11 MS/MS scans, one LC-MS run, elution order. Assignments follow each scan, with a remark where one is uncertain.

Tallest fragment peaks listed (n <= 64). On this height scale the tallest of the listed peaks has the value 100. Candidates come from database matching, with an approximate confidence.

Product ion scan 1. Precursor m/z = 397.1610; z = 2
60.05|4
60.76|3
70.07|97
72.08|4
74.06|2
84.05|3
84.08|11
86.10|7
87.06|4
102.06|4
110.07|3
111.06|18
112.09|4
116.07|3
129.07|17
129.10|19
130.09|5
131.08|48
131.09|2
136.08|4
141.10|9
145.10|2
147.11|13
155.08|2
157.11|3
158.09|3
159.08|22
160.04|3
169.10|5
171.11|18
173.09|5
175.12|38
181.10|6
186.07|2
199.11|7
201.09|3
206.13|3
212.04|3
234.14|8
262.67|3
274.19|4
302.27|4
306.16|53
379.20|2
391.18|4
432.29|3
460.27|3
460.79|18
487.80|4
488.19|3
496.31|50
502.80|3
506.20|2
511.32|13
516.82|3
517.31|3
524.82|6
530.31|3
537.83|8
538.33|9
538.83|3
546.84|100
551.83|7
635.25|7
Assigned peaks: no assignments
First choice: unassigned

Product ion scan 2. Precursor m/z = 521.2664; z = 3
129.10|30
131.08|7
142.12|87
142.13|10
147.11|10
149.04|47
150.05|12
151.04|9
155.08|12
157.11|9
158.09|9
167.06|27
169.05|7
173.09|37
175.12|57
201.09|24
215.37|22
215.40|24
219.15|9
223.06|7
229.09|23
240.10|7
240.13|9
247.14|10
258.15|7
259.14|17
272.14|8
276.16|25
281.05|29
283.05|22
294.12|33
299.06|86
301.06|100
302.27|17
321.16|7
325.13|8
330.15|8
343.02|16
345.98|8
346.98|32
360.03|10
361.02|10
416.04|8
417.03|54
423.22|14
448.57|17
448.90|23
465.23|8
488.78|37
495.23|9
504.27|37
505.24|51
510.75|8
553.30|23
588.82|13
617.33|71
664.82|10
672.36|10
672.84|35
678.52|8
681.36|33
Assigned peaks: [(617.33, "y12++"), (175.12, "y1"), (488.78, "y9++"), (173.09, "a2"), (672.84, "y13-NH3++"), (681.36, "y13++"), (201.09, "b2"), (553.30, "y10++"), (588.82, "y11++"), (158.09, "y1-NH3"), (157.11, "y1-H2O")]
First choice: AEQGAEGGHPTVRPR - 90%
Mods: none | Formula: C64H104N24O22 | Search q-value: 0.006

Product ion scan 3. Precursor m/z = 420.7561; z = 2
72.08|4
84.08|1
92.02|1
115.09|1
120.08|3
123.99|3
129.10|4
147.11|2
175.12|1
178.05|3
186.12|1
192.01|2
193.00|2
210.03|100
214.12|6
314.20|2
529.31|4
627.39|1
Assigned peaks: no assignments
First choice: unidentified

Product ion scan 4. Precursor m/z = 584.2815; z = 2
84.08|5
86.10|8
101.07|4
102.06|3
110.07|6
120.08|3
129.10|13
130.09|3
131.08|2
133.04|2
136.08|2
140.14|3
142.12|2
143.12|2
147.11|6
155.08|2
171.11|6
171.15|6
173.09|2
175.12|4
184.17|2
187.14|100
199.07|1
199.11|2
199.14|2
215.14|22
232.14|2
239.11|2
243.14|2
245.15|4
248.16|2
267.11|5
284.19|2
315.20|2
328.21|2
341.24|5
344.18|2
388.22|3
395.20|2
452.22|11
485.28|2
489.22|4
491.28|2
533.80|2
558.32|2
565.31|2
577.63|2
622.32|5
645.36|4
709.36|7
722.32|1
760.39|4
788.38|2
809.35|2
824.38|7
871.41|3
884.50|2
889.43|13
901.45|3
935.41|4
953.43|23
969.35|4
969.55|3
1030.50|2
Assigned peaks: [(86.10, "immonium L/I"), (110.07, "immonium H"), (267.11, "b2"), (175.12, "y1"), (489.22, "y4"), (901.45, "y8"), (102.06, "immonium E"), (133.04, "immonium C(cam)"), (788.38, "y7"), (1030.50, "y9"), (239.11, "a2")]
First choice: HEIALDGPC(cam)R - 70%

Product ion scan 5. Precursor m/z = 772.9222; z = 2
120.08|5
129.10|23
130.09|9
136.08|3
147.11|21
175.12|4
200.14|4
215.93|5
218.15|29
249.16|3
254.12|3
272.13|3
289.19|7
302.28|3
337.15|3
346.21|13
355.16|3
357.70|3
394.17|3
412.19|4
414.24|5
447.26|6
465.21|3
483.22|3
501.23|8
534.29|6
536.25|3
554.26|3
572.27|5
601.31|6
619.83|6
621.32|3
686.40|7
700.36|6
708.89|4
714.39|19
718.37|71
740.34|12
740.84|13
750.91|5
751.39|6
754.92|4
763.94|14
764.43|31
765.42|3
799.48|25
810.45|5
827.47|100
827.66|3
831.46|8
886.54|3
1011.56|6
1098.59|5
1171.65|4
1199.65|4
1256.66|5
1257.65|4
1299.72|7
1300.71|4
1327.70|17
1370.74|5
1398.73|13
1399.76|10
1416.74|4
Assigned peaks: [(218.15, "y2"), (129.10, "y1-H2O"), (147.11, "y1"), (714.39, "b7"), (1327.70, "b12"), (1398.73, "b13"), (130.09, "y1-NH3"), (831.46, "y7"), (289.19, "y3"), (686.40, "a7"), (700.36, "y13-NH3++"), (619.83, "b11-H2O++"), (1370.74, "a13"), (1256.66, "b11"), (200.14, "b2"), (1416.74, "y13"), (708.89, "y13++"), (357.70, "b7++")]
First choice: KAVVMNADR(me)WAAAK - 50%

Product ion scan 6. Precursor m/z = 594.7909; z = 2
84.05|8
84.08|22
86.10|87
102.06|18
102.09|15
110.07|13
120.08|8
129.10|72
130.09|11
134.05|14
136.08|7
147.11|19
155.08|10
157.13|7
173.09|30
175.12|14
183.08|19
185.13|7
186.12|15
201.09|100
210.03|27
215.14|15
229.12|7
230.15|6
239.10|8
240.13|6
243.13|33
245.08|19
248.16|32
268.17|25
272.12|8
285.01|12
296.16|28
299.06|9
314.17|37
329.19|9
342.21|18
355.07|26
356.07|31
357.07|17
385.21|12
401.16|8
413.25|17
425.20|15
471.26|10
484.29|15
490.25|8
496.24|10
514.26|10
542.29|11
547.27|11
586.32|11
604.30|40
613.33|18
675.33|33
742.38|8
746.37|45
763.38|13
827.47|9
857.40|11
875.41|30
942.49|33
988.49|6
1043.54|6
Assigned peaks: [(86.10, "immonium L/I"), (314.17, "b3"), (675.33, "y5"), (243.13, "b2"), (875.41, "y7"), (296.16, "b3-H2O"), (102.06, "immonium E"), (215.14, "a2"), (175.12, "y1"), (385.21, "b4"), (857.40, "y7-H2O"), (496.24, "b5-H2O"), (514.26, "b5"), (272.12, "internal EAA"), (84.05, "immonium E-H2O")]
First choice: LEAAEEELER - 55%

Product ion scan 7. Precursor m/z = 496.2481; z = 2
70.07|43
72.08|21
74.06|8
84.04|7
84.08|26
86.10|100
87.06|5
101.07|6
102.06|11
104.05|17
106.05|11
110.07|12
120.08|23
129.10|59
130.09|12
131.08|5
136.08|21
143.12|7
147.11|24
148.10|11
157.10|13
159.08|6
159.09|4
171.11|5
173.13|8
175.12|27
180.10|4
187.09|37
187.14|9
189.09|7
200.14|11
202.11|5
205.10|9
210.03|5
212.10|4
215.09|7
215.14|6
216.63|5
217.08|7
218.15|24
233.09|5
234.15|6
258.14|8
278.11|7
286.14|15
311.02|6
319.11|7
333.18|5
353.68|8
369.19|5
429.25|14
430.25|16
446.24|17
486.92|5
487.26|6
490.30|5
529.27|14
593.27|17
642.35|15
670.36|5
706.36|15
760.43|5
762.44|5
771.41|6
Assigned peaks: [(86.10, "immonium L/I"), (175.12, "y1"), (593.27, "y5"), (104.05, "immonium M"), (446.24, "y4"), (642.35, "y6-CH4SO"), (286.14, "b3"), (706.36, "y6"), (529.27, "y5-CH4SO"), (102.06, "immonium E"), (258.14, "a3"), (353.68, "y6++"), (84.04, "immonium E-H2O")]
First choice: DGIIM(ox)AAER - 60%

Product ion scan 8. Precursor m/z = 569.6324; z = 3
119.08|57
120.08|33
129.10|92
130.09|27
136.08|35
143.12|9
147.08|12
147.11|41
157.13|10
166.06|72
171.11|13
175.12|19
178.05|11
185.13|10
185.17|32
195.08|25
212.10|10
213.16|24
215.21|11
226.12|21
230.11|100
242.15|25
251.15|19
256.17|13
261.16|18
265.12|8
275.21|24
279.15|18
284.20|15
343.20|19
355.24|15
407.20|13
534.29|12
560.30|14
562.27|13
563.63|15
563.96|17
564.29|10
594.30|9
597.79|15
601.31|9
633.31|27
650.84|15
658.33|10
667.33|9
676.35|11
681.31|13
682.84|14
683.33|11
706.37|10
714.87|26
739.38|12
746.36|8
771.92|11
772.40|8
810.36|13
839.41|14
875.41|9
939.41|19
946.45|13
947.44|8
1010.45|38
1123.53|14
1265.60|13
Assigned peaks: [(230.11, "b3"), (129.10, "y1-H2O"), (147.11, "y1"), (120.08, "immonium F"), (130.09, "y1-NH3"), (714.87, "b14-H2O++"), (261.16, "y2"), (563.96, "prec-NH3+++"), (563.63, "prec-H2O+++"), (739.38, "y13++"), (212.10, "b3-H2O"), (658.33, "b7"), (667.33, "b13++"), (601.31, "b12-NH3++")]
First choice: TGASGQRFKEGVDINK - 75%

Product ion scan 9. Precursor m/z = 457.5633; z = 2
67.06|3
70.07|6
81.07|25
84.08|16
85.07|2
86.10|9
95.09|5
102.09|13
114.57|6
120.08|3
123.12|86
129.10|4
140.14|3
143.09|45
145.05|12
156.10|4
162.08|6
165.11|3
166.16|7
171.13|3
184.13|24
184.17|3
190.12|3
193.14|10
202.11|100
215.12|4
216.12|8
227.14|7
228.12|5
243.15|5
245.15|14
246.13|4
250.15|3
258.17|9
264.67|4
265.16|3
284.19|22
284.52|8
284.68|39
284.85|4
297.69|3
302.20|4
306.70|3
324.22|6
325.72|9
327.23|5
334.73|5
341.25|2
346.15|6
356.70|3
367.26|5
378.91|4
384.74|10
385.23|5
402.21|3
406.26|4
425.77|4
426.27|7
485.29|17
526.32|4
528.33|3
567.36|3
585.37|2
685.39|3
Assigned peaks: no assignments
First choice: not identified

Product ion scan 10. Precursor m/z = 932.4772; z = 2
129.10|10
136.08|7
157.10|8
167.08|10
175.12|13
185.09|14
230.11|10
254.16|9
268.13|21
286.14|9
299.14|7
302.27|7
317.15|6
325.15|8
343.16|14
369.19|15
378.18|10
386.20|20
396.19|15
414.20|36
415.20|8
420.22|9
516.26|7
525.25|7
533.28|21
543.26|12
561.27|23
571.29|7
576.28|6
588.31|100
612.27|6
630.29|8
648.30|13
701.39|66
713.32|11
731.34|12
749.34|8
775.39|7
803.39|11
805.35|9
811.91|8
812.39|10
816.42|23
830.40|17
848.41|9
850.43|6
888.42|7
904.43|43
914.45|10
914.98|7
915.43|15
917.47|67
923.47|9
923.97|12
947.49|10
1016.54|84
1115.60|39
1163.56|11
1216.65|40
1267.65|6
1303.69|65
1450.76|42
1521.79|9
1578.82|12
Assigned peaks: no assignments
First choice: none found

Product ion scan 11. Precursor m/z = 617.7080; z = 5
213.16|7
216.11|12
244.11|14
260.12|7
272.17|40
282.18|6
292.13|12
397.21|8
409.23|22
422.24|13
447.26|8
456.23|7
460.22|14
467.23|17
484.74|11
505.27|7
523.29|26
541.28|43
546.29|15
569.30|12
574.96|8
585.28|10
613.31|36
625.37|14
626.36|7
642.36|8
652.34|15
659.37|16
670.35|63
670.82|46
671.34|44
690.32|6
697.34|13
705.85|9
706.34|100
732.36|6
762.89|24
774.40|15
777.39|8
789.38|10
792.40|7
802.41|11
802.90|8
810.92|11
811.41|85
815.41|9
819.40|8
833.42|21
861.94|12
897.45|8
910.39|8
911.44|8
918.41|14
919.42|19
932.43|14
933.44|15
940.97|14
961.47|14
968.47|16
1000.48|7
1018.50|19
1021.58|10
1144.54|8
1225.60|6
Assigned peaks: no assignments
First choice: unknown
Part of the spectrum fits: TPPAGVFYQGWSATPIANGSLGHDIHHPR (5+, m/z 617.51): y2 272.17, y3 409.23, b6 523.29, y4 546.29, y5 659.37, b7 670.35, y6 774.40, b8 833.42, b9 961.47, y8 968.47, b10 1018.50

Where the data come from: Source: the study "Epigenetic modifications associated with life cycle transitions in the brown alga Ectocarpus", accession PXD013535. Species of origin: Ectocarpus siliculosus. The sample: strain: Ec32; material: histones from isolated nuclei; extract: acid-extracted histones, SDS-PAGE gel band, protease digest. Cleavage enzyme: trypsin. Mass spectrometer Q Exactive HF-X, fragmentation HCD.